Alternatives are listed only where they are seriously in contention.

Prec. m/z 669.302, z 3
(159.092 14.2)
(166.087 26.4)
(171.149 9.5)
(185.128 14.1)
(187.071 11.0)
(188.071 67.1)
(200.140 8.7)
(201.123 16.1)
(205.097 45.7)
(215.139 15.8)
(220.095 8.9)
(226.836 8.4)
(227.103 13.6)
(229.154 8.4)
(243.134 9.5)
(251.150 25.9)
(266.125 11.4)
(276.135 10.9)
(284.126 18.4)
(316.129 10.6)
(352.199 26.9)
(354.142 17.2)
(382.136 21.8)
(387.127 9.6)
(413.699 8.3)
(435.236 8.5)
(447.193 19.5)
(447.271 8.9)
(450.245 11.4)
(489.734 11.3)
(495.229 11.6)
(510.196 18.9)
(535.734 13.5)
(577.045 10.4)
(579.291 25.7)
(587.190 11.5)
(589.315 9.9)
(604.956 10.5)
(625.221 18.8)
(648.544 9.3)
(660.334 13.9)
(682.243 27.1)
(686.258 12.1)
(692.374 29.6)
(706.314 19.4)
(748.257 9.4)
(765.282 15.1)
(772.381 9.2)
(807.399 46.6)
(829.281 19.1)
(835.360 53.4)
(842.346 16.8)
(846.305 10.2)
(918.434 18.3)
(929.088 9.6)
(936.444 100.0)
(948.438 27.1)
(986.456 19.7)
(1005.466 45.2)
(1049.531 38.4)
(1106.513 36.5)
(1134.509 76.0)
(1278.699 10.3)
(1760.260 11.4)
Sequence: [Acetyl]-SDHQDGM[Oxidation]KLEDIERQF [99%]
Chemical formula: C83H128N24O32S | Theoretical neutral mass: 2004.8847 Da | Intensity explained: 36% | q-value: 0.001 | Order not fixed by the main ion series: S1-H3, R14-Q15
Assignments: 936.44: y7, 807.40: y6, 1049.53: y8, 692.37: y5, 682.24: b6, 166.09: y1, 579.29: y4, 382.14: b3, 829.28: b7, 510.20: b4, 625.22: b5, 918.43: y7-H2O, 354.14: a3, 765.28: b7-CH4SO, 535.73: b9 2+, 450.25: y3, 276.14: y2-H2O, 589.32: y9 2+

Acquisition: The specimen is from Caenorhabditis elegans. Digestion enzyme: chymotrypsin.